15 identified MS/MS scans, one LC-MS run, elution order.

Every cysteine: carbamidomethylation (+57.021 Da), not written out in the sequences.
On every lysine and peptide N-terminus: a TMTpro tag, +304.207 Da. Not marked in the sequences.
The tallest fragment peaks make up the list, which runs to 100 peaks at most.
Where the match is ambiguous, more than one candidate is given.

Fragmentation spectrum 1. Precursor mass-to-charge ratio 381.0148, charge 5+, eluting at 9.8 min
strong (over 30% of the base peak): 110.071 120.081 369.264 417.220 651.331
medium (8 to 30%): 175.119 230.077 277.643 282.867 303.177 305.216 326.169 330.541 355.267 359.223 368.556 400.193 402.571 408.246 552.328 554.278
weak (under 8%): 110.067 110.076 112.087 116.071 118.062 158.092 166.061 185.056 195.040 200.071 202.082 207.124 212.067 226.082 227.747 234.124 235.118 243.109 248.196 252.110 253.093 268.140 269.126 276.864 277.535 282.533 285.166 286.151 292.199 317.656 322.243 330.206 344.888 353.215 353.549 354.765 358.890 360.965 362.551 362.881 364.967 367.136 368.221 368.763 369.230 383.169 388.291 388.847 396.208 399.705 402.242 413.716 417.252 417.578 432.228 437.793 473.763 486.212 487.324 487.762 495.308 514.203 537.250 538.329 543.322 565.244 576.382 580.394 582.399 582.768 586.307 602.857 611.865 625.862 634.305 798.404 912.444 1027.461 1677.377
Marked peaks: [(110.071, "immonium H"), (417.220, "y3"), (369.264, "b1++"), (651.331, "y5"), (120.081, "immonium F"), (368.556, "b4+++"), (554.278, "y4"), (330.541, "b3+++"), (552.328, "b4++"), (175.119, "y1"), (326.169, "y5++"), (230.077, "internal-DN"), (305.216, "intact tag"), (277.643, "y4++"), (400.193, "y3-NH3"), (303.177, "y2"), (495.308, "b3++"), (625.862, "b5++"), (207.124, "internal-PH-CO"), (235.118, "internal-PH"), (437.793, "b2++"), (634.305, "y5-NH3"), (417.578, "b5+++"), (286.151, "y2-NH3"), (253.093, "internal-HD"), (582.768, "y9++"), (388.847, "y9+++"), (798.404, "y6"), (537.250, "y4-NH3"), (292.199, "b2+++"), (243.109, "internal-NQ"), (202.082, "internal-DN-CO"), (112.087, "immonium R-NH3"), (158.092, "y1-NH3"), (367.136, "internal-HDN"), (912.444, "y7"), (285.166, "y2-H2O"), (1027.461, "y8"), (252.110, "internal-HN"), (269.126, "y4-NH3++"), (543.322, "b4-H2O++"), (399.705, "y6++"), (514.203, "internal-HDNF"), (317.656, "y5-NH3++")]
First choice: KHDNFPHNQR (confident)

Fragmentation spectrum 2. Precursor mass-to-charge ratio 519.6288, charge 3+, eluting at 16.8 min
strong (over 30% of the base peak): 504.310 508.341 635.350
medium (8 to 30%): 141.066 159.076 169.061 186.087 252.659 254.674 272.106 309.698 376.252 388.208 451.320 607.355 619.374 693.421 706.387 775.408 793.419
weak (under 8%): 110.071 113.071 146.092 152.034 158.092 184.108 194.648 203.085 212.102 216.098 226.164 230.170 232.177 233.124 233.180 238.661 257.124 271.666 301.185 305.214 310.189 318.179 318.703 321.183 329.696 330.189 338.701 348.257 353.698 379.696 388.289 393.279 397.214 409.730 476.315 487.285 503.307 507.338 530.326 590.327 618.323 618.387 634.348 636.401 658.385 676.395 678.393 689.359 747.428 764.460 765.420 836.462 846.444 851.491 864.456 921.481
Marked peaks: [(504.310, "b2"), (508.341, "y2"), (635.350, "b3"), (775.408, "b5-H2O"), (706.387, "b4"), (376.252, "b1"), (693.421, "y4"), (451.320, "y1"), (793.419, "b5"), (159.076, "internal-AS"), (186.087, "internal-GQ"), (619.374, "y3-NH3"), (141.066, "internal-AS-H2O"), (607.355, "a3"), (254.674, "y2++"), (305.214, "intact tag"), (226.164, "y1++"), (636.401, "y3"), (676.395, "y4-NH3"), (310.189, "y3-NH3++"), (476.315, "a2"), (338.701, "y4-NH3++"), (864.456, "b6"), (851.491, "y6"), (921.481, "b7"), (764.460, "y5"), (618.323, "b3-NH3"), (678.393, "a4"), (765.420, "a5"), (348.257, "a1"), (846.444, "b6-H2O"), (216.098, "internal-SAG"), (257.124, "internal-AGQ"), (836.462, "a6"), (618.387, "y3-H2O"), (689.359, "b4-NH3"), (158.092, "internal-GQ-CO"), (203.085, "internal-MA"), (747.428, "y5-NH3"), (487.285, "b2-NH3"), (318.703, "y3++")]
First choice: AQMASAGQGK (confident)

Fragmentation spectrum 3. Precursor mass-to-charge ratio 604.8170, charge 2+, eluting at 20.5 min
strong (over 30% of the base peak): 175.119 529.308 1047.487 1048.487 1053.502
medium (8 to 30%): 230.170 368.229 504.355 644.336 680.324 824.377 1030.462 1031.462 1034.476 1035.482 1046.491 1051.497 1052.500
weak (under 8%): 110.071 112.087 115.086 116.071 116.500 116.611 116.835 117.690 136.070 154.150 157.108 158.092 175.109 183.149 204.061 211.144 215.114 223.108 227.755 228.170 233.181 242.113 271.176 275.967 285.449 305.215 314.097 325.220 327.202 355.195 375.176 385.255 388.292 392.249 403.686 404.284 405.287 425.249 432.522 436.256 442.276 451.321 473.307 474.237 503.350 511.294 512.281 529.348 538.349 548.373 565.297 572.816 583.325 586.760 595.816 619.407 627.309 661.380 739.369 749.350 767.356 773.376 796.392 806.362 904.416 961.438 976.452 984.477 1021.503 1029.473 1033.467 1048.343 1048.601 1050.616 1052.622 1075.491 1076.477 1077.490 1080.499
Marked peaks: [(529.308, "y5"), (175.119, "y1"), (824.377, "b5"), (680.324, "b3"), (368.229, "y3-NH3"), (644.336, "y6"), (425.249, "y4-NH3"), (436.256, "b1"), (767.356, "b4"), (512.281, "y5-NH3"), (773.376, "y7"), (806.362, "b5-H2O"), (442.276, "y4"), (158.092, "y1-NH3"), (305.215, "intact tag"), (385.255, "y3"), (242.113, "internal-SGP"), (565.297, "b2"), (271.176, "y2-NH3"), (112.087, "immonium R-NH3"), (627.309, "y6-NH3"), (355.195, "internal-SGPL"), (749.350, "b4-H2O"), (157.108, "y1-H2O"), (511.294, "y5-H2O"), (595.816, "precursor-H2O++")]
First choice: MEDSGPLR (confident)

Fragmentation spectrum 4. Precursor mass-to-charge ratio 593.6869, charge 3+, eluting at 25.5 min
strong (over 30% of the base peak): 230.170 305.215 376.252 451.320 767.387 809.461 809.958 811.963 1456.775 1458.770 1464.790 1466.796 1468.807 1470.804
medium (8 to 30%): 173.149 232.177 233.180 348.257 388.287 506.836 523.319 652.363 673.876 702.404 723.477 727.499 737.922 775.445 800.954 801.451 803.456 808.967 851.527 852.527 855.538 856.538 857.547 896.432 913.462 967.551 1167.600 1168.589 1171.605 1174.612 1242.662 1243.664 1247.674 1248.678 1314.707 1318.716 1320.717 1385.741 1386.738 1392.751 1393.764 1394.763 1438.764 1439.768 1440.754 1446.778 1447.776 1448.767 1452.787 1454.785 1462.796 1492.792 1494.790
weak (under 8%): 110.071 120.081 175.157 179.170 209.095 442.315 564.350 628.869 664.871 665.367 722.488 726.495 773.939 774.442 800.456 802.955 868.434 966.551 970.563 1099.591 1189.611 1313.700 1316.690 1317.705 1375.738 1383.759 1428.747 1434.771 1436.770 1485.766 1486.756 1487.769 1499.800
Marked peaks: [(767.387, "b4"), (451.320, "y1"), (376.252, "b1"), (305.215, "intact tag"), (896.432, "b5"), (652.363, "b3"), (506.836, "y3++"), (348.257, "a1"), (702.404, "y6++"), (523.319, "b2"), (442.315, "y2++"), (628.869, "y5++"), (868.434, "a5"), (564.350, "y4++"), (665.367, "b6++ M+1"), (120.081, "immonium F"), (664.871, "b6++")]
First choice: AFEDEKK (confident)

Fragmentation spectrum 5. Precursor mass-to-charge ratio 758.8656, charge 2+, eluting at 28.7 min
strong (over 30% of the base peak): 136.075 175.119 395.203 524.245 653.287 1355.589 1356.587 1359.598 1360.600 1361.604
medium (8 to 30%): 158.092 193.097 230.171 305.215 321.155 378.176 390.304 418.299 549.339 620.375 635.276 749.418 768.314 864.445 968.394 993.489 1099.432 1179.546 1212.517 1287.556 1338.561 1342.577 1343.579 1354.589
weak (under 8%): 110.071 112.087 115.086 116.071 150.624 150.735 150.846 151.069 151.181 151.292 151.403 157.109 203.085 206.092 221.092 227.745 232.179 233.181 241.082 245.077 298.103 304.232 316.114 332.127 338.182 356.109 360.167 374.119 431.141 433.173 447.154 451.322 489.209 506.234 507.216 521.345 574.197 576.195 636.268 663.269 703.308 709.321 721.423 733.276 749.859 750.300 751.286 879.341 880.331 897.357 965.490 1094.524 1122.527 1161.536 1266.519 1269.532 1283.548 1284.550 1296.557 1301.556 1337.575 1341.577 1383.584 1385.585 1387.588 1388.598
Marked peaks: [(653.287, "y5"), (395.203, "y3"), (175.119, "y1"), (524.245, "y4"), (136.075, "immonium Y"), (418.299, "b1"), (1099.432, "y9"), (768.314, "y6"), (864.445, "b5"), (549.339, "b2"), (158.092, "y1-NH3"), (305.215, "intact tag"), (968.394, "y8"), (390.304, "a1"), (993.489, "b6"), (620.375, "b3"), (749.418, "b4"), (378.176, "y3-NH3"), (321.155, "y2-NH3"), (193.097, "internal-GY-CO"), (1179.546, "b8"), (635.276, "y5-H2O"), (1122.527, "b7"), (245.077, "internal-ED"), (112.087, "immonium R-NH3"), (897.357, "y7"), (447.154, "internal-MAED"), (338.182, "y2"), (507.216, "y4-NH3"), (751.286, "y6-NH3"), (221.092, "internal-GY"), (316.114, "internal-AED"), (965.490, "a6"), (356.109, "internal-EDE-H2O"), (374.119, "internal-EDE"), (506.234, "y4-H2O"), (332.127, "internal-MAE"), (298.103, "internal-AED-H2O"), (203.085, "internal-MA"), (431.141, "internal-DEEG"), (749.859, "precursor-H2O++"), (521.345, "a2"), (157.109, "y1-H2O"), (721.423, "a4"), (880.331, "y7-NH3"), (879.341, "y7-H2O"), (1161.536, "b8-H2O"), (750.300, "y6-H2O")]
First choice: LMAEDEEGYR (confident)

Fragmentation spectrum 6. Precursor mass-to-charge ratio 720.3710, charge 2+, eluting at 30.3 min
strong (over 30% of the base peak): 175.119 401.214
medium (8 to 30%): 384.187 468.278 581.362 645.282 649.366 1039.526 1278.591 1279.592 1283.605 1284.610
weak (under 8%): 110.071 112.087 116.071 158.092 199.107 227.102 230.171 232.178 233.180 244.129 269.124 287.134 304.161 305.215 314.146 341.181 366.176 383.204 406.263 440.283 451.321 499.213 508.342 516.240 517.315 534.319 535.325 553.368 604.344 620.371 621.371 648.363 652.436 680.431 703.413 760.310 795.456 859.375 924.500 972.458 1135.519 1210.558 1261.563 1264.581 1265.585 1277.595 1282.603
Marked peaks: [(401.214, "y3"), (175.119, "y1"), (1039.526, "b6"), (645.282, "y5"), (384.187, "y3-NH3"), (468.278, "b1"), (581.362, "b2"), (795.456, "b4"), (305.215, "intact tag"), (680.431, "b3"), (227.102, "internal-PE"), (440.283, "a1"), (516.240, "y4"), (383.204, "y3-H2O"), (924.500, "b5"), (972.458, "y8"), (199.107, "internal-PE-CO"), (158.092, "y1-NH3"), (112.087, "immonium R-NH3"), (499.213, "y4-NH3"), (553.368, "a2"), (287.134, "y2-NH3"), (304.161, "y2"), (760.310, "y6"), (859.375, "y7"), (652.436, "a3")]
First choice: YLVDEDPER (confident)

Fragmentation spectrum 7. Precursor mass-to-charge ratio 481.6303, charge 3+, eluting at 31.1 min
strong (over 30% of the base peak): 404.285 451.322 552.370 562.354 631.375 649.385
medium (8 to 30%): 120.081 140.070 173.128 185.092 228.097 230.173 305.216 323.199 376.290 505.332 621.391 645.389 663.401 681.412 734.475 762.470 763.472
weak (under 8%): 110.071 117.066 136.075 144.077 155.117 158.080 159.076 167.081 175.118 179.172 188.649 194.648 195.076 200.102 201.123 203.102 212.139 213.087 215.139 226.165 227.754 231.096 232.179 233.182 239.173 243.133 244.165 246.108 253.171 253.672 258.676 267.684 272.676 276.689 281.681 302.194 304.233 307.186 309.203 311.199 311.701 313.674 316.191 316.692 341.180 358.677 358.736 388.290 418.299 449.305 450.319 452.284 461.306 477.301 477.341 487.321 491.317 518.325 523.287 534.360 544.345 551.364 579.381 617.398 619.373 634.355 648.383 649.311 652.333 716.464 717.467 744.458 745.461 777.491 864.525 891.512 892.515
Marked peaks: [(649.385, "b4"), (451.322, "y1"), (552.370, "y2"), (562.354, "b3"), (631.375, "b4-H2O"), (404.285, "b1"), (621.391, "a4"), (663.401, "y3-H2O"), (305.216, "intact tag"), (681.412, "y3"), (505.332, "b2"), (762.470, "b5"), (376.290, "a1"), (173.128, "internal-SL-CO"), (734.475, "a5"), (228.097, "internal-TGS-H2O"), (213.087, "internal-ET-H2O"), (534.360, "a3"), (276.689, "y2++"), (744.458, "b5-H2O"), (544.345, "b3-H2O"), (215.139, "internal-LE-CO"), (243.133, "internal-LE"), (487.321, "b2-H2O"), (267.684, "y2-H2O++"), (226.165, "y1++"), (891.512, "b6"), (201.123, "internal-SL"), (246.108, "internal-TGS"), (203.102, "internal-ET-CO"), (231.096, "internal-ET"), (159.076, "internal-TG"), (477.341, "a2")]
First choice: VTGSLETK (confident)

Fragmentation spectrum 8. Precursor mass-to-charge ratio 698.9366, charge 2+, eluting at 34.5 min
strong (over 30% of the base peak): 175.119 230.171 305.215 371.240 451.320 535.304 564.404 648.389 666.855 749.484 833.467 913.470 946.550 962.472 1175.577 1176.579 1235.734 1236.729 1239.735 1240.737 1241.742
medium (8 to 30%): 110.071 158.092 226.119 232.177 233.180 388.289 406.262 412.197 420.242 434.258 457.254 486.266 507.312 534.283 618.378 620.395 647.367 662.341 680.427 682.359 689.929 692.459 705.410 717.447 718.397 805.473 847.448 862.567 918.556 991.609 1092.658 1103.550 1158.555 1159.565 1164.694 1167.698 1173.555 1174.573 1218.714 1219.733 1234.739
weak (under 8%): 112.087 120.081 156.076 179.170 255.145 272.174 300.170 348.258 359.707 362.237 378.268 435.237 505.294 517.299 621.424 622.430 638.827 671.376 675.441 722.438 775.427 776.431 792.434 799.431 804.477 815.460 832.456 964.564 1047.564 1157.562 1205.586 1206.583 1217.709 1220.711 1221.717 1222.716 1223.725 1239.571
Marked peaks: [(451.320, "y1"), (833.467, "b5"), (535.304, "b2"), (749.484, "y4"), (946.550, "b6"), (305.215, "intact tag"), (648.389, "b3"), (564.404, "y2"), (406.262, "b1"), (705.410, "b4"), (862.567, "y5"), (620.395, "a3"), (991.609, "y6"), (805.473, "a5"), (918.556, "a6"), (692.459, "y3"), (507.312, "a2"), (689.929, "precursor-H2O++"), (675.441, "y3-NH3"), (378.268, "a1"), (517.299, "b2-H2O"), (815.460, "b5-H2O")]
First choice: TEIGQIK (confident)

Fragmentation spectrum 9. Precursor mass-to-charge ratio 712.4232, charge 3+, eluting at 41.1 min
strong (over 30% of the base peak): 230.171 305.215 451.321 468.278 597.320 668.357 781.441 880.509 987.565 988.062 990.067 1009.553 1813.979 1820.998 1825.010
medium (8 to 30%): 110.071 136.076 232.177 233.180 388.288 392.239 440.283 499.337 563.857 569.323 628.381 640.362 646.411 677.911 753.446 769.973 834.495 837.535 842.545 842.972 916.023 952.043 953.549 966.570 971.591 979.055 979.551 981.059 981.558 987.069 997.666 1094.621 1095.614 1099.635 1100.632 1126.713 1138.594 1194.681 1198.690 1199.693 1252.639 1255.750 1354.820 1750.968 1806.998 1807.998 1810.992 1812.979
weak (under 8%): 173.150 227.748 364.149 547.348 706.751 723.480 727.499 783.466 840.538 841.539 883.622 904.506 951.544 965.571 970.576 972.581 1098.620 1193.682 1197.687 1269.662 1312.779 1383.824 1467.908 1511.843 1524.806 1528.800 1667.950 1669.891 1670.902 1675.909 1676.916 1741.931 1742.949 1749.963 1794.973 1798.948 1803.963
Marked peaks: [(668.357, "b3"), (781.441, "b4"), (451.321, "y1"), (597.320, "b2"), (305.215, "intact tag"), (468.278, "b1"), (880.509, "b5"), (1009.553, "b6"), (440.283, "a1"), (1255.750, "y5"), (1354.820, "y6"), (1138.594, "b7"), (997.666, "y3"), (1252.639, "b8"), (981.558, "a6"), (834.495, "y9++"), (1126.713, "y4"), (563.857, "y4++"), (753.446, "a4"), (842.972, "b9++"), (628.381, "y5++"), (677.911, "y6++"), (499.337, "y3++"), (640.362, "a3"), (769.973, "y8++"), (136.076, "immonium Y"), (569.323, "a2"), (1467.908, "y7"), (883.622, "y2"), (706.751, "precursor-NH3+++")]
First choice: YEAIVEENKK (confident)

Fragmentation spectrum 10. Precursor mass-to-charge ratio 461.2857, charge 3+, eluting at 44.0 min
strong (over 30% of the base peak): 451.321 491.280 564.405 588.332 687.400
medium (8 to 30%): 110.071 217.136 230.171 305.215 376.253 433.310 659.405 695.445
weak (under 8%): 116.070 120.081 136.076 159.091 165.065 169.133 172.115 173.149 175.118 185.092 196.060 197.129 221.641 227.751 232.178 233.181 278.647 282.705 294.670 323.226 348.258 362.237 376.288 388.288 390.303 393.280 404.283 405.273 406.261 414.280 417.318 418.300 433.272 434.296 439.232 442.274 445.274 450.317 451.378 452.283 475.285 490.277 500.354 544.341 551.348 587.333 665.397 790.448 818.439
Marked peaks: [(491.280, "b2"), (451.321, "y1"), (588.332, "b3"), (687.400, "b4"), (564.405, "y2"), (695.445, "y3"), (659.405, "a4"), (305.215, "intact tag"), (433.310, "y1-H2O"), (376.253, "b1"), (818.439, "b5"), (348.258, "a1"), (169.133, "internal-PV-CO"), (790.448, "a5"), (434.296, "y1-NH3"), (282.705, "y2++"), (197.129, "internal-PV")]
First choice: ADPVMIK (confident)

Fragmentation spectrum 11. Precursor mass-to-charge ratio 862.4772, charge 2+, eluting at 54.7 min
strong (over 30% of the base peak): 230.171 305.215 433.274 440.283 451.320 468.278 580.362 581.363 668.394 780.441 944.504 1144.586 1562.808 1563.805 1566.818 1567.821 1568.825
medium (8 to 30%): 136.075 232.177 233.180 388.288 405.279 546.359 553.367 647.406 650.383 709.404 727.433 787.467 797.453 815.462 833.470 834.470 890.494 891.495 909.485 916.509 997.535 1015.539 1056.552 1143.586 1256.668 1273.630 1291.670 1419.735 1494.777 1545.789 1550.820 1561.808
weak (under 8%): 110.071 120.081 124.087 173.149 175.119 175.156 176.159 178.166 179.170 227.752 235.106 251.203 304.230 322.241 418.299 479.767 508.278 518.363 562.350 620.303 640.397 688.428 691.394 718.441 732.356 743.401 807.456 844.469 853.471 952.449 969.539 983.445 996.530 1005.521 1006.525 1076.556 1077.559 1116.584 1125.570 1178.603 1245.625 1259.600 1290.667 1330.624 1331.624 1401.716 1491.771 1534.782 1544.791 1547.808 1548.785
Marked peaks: [(468.278, "b1"), (451.320, "y1"), (305.215, "intact tag"), (581.363, "b2"), (944.504, "b5"), (580.362, "y2"), (668.394, "b3"), (1144.586, "b7"), (780.441, "y4"), (440.283, "a1"), (1015.539, "b6"), (1143.586, "y7"), (709.404, "y3"), (1273.630, "b8"), (815.462, "b4"), (1056.552, "y6"), (1256.668, "y8"), (909.485, "y5"), (916.509, "a5"), (787.467, "a4"), (650.383, "b3-H2O"), (136.075, "immonium Y"), (997.535, "b6-H2O"), (553.367, "a2"), (797.453, "b4-H2O"), (1116.584, "a7"), (640.397, "a3"), (562.350, "y2-H2O"), (853.471, "precursor-H2O++"), (120.081, "immonium F"), (691.394, "y3-H2O"), (1125.570, "y7-H2O"), (235.106, "internal-SF"), (1245.625, "a8")]
First choice: YLSFEAEEK (confident)

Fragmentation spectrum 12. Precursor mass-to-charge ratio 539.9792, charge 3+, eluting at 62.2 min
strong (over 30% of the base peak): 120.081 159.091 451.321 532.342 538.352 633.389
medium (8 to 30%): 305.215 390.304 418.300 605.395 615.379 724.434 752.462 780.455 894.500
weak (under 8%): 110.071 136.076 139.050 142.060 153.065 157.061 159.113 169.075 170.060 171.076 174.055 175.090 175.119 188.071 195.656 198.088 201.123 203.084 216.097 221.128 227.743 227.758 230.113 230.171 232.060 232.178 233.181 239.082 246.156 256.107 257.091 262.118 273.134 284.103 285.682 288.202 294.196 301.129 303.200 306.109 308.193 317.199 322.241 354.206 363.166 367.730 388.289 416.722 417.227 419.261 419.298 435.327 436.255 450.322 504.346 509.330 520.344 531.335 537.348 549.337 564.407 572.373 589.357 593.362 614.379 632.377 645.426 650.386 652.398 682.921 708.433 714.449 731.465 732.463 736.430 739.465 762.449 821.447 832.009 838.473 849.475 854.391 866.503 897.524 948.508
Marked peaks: [(120.081, "immonium F"), (159.091, "immonium W"), (538.352, "y2"), (633.389, "b3"), (451.321, "y1"), (532.342, "b2"), (418.300, "b1"), (894.500, "b5"), (615.379, "b3-H2O"), (305.215, "intact tag"), (780.455, "b4"), (605.395, "a3"), (724.434, "y3"), (390.304, "a1"), (752.462, "a4"), (273.134, "internal-NW-CO"), (838.473, "y4"), (354.206, "y3-NH3++"), (504.346, "a2"), (866.503, "a5"), (262.118, "internal-FN"), (198.088, "internal-NT-H2O"), (520.344, "y2-H2O"), (762.449, "b4-H2O"), (821.447, "y4-NH3"), (301.129, "internal-NW"), (363.166, "internal-NTF"), (216.097, "internal-NT")]
First choice: INTFNWSK (confident)

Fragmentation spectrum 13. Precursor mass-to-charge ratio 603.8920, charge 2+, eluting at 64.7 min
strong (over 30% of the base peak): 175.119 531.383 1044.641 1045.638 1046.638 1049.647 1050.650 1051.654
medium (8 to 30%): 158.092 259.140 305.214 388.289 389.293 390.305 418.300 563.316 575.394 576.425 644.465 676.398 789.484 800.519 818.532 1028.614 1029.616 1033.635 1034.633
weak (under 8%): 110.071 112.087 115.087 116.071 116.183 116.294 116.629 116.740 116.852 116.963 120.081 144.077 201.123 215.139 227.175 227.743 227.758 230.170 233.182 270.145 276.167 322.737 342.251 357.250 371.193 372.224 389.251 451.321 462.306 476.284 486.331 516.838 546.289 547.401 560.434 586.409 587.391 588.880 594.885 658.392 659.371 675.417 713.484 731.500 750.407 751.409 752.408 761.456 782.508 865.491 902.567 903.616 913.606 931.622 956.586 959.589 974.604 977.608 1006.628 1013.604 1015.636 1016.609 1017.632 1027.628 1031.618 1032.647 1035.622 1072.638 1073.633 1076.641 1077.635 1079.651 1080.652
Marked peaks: [(175.119, "y1"), (531.383, "b2"), (418.300, "b1"), (305.214, "intact tag"), (644.465, "b3"), (789.484, "y7"), (818.532, "b5"), (800.519, "b5-H2O"), (259.140, "y2-NH3"), (390.305, "a1"), (676.398, "y6"), (158.092, "y1-NH3"), (563.316, "y5"), (731.500, "b4"), (713.484, "b4-H2O"), (594.885, "precursor-H2O++"), (112.087, "immonium R-NH3"), (476.284, "y4"), (276.167, "y2"), (913.606, "b6-H2O"), (372.224, "y3-NH3"), (546.289, "y5-NH3"), (658.392, "y6-H2O"), (659.371, "y6-NH3"), (931.622, "b6"), (903.616, "a6"), (389.251, "y3")]
First choice: LLISSLTR (confident)

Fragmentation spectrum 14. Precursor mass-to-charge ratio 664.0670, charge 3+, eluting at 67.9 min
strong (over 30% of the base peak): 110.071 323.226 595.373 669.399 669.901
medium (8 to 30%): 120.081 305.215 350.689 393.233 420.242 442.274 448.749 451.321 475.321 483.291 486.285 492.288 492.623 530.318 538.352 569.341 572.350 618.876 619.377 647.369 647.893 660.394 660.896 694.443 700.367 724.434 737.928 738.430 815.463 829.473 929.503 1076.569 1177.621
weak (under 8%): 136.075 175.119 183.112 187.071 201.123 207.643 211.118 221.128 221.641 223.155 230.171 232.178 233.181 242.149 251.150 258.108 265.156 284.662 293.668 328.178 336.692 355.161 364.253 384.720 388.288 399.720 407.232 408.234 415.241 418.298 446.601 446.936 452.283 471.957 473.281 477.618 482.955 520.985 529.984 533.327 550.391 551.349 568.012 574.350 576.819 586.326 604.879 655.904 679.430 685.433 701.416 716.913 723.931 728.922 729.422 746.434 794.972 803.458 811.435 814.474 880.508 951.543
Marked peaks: [(451.321, "y1"), (475.321, "b2"), (829.473, "b5"), (572.350, "y8-H2O++"), (305.215, "intact tag"), (550.391, "y2"), (679.430, "y3"), (701.416, "b4"), (452.283, "y5-NH3++")]
First choice: GIPEQIGALQEVK (probable)

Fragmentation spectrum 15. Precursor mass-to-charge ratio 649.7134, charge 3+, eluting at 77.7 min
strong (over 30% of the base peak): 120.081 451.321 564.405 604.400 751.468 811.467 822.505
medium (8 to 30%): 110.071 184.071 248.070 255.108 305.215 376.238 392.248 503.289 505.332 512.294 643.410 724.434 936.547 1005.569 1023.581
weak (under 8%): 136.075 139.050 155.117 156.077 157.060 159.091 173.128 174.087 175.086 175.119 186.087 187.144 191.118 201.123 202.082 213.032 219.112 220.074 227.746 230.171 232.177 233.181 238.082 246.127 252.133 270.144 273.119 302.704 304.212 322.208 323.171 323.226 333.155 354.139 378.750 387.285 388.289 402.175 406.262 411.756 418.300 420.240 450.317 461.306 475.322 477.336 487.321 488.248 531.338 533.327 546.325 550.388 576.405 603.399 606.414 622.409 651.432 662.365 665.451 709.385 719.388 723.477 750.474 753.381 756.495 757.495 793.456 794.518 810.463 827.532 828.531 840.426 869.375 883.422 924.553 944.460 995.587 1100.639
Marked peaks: [(604.400, "b3"), (451.321, "y1"), (120.081, "immonium F"), (751.468, "b4"), (811.467, "y4"), (564.405, "y2"), (822.505, "b5"), (505.332, "b2"), (1005.569, "b7-H2O"), (724.434, "y3"), (936.547, "b6"), (1023.581, "b7"), (305.215, "intact tag"), (255.108, "internal-ANS-H2O"), (392.248, "b1"), (248.070, "internal-SC"), (184.071, "internal-NS-H2O"), (202.082, "internal-NS"), (576.405, "a3"), (173.128, "internal-SI-CO"), (333.155, "internal-FAN"), (723.477, "a4"), (219.112, "internal-FA"), (201.123, "internal-SI"), (186.087, "internal-AN"), (191.118, "internal-FA-CO"), (273.119, "internal-ANS"), (924.553, "y5"), (477.336, "a2"), (487.321, "b2-H2O"), (793.456, "y4-H2O"), (174.087, "internal-NS-CO"), (995.587, "a7"), (220.074, "internal-SC-CO")]
First choice: SLVFANSISCIK (confident)

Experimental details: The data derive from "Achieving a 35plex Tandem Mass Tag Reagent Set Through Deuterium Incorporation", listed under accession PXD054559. Species of origin: Homo sapiens. The study extends TMTpro isobaric tagging to a 35-plex set by adding deuterium-containing reporter variants, normalising non-deuterated and deuterated channels as separate sub-plexes joined by a bridge channel. The approach was applied to compare protein expression between human cell lines and to a cysteine chemoproteomics experiment for compounds binding Pin1 cysteine-113. Sample details: material: cells. The protein sample was treated with trypsin for digestion. Ions fragmented via HCD.